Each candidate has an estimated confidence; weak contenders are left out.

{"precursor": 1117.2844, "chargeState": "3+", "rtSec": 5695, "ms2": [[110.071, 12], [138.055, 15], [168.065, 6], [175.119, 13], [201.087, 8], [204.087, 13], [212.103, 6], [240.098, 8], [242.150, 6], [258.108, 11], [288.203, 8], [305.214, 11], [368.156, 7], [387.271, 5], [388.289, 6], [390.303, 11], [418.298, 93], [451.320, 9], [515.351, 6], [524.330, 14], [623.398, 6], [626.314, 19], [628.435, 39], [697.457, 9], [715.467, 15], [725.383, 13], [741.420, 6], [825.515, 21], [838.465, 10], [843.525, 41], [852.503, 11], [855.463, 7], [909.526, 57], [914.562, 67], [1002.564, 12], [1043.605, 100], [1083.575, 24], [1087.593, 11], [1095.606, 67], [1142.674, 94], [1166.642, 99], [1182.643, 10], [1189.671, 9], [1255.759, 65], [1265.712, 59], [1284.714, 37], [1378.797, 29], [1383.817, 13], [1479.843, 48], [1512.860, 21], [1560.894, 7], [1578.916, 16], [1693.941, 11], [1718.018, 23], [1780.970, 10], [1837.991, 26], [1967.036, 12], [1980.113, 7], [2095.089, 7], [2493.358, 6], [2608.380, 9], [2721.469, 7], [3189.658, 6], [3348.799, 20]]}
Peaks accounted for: 175.12 is y1 | 288.20 is y2 | 387.27 is y3 | 524.33 is y4 | 623.40 is y5 | 852.50 is y7 | 909.53 is y8 | 1095.61 is y9 | 1166.64 is y10 | 1265.71 is y11 | 1378.80 is y12 | 1479.84 is y13 | 1578.92 is y14 | 1693.94 is y15 | 1780.97 is y16 | 1837.99 is y17 | 1967.04 is y18 | 2095.09 is y19 | 418.30 is b1 | 515.35 is b2 | 628.44 is b3 | 715.47 is b4 | 843.53 is b5 | 914.56 is b6 | 1043.61 is b7 | 1142.67 is b8 | 1255.76 is b9 | 1383.82 is b10 | 1512.86 is b11 | 1560.89 is y14-H2O | 838.47 is y15-H2O²⁺ | 697.46 is b4-H2O | 825.52 is b5-H2O | 390.30 is a1 | 201.09 is AE internal | 240.10 is QE-H2O internal | 242.15 is IQ internal | 258.11 is QE internal | 626.31 is PLSQAE internal | 110.07 is H immonium | 305.21 is intact tag
Plausible peptides:
1) [+304.2071]-IPLSQAEVIQEGSDVTLVAWGTQVHVIR: 0.99
Molecular formula: C144[13C]7H246N38[15N]2O45; Precursor error: -1.6 ppm; Bonds covered: 26 of 27; Observed mass: 3348.831 Da; Order taken from the database: T22-Q23

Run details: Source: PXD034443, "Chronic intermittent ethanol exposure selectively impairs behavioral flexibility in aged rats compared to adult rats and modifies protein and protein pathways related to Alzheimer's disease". The sample material stems from Rattus norvegicus. Sample conditions: material: hippocampus; time: aged (70 weeks old at start); tmt mix: ethanol gavage and water gavage rats; fraction: 17. The protease here was trypsin. The mass spectrometer used for acquisition was Q Exactive HF.